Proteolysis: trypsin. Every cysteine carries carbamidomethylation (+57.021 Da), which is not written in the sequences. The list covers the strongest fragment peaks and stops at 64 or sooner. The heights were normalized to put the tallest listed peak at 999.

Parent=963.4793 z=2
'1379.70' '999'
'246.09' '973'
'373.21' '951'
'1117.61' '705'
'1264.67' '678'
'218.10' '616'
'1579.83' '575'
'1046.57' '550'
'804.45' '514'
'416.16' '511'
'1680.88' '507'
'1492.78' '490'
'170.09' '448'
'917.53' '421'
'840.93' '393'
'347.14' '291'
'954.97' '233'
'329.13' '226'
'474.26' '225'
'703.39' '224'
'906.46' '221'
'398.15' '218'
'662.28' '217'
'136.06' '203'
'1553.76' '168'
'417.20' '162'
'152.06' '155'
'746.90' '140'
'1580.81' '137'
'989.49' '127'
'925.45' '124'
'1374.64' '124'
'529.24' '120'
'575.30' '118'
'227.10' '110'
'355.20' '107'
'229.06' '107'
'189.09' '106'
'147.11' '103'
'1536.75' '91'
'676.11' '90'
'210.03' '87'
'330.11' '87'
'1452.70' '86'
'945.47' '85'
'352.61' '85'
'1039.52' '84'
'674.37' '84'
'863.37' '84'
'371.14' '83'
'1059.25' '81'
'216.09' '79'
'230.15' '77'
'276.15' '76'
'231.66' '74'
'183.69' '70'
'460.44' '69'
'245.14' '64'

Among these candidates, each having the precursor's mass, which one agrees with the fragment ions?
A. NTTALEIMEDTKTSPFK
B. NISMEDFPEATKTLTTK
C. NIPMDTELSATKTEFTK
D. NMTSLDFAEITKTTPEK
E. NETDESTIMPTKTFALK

D
The b and y ions that match come to 2 for A, 2 for B, 2 for C, 23 for D and 2 for E.

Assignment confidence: high, 99%
Labelled peaks: 147.11: y1, 189.09: internal TS, 218.10: a2, 227.10: internal PE, 229.06: b2-NH3, 230.15: internal TK, 246.09: b2, 276.15: y2, 329.13: b3-H2O, 330.11: b3-NH3, 347.14: b3, 355.20: y3-H2O, 373.21: y3, 416.16: b4-H2O, 417.20: internal TSLD, 474.26: y4, 529.24: b5-H2O, 575.30: y5, 662.28: b6, 703.39: y6, 746.90: y13 2+, 804.45: y7, 840.93: y15 2+, 863.37: b8-NH3, 906.46: y16 2+, 917.53: y8, 954.97: precursor-NH3 2+, 1046.57: y9, 1117.61: y10, 1264.67: y11, 1379.70: y12, 1452.70: b13, 1492.78: y13, 1536.75: b14-NH3, 1553.76: b14, 1579.83: y14, 1680.88: y15